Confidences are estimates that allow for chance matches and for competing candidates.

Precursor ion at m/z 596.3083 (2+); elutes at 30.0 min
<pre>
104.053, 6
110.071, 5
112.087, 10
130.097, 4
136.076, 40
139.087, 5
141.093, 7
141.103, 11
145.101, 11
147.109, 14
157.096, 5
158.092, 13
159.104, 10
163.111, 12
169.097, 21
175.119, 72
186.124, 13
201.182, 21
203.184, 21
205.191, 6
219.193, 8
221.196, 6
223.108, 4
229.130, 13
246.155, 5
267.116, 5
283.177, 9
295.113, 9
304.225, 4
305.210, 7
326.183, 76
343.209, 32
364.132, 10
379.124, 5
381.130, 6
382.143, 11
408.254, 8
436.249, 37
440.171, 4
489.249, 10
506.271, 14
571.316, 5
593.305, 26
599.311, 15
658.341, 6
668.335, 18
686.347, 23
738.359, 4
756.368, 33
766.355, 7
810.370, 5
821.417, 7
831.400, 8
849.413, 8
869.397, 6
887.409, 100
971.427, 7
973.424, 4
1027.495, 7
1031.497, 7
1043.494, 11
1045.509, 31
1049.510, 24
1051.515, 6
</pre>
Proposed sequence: [iTRAQ8plex]-MYSYPAR
Confidence in the match: confident
Elemental formula: C47[13C]7H82N13[15N]O14S; Precursor mass error: -3.4 ppm; Share of listed intensity explained: 55%
Fragment assignments:
y1 175.119
y2 246.155
y3 343.209
y4 506.271
y5 593.305
y6 756.368
b1 436.249
b2 599.311
b3 686.347
b4 849.413
y1-NH3 158.092
y2-NH3 229.130
y3-NH3 326.183
y4-NH3 489.249
y6-H2O 738.359
b3-H2O 668.335
b4-H2O 831.400
a1 408.254
a2 571.316
a4 821.417
int PA-CO 141.103
int PA 169.097
immonium M 104.053
immonium R-NH3 112.087
immonium Y 136.076
tag ion 305.210

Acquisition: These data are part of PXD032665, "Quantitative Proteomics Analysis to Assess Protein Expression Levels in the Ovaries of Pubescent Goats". In terms of species, the sample is from Capra hircus. Experimental condition: strain: Anhui white goat; material: ovary; itraq mix: prepubertal and pubertal ovaries. The protease used was trypsin. Note that the instrument was Q Exactive HF.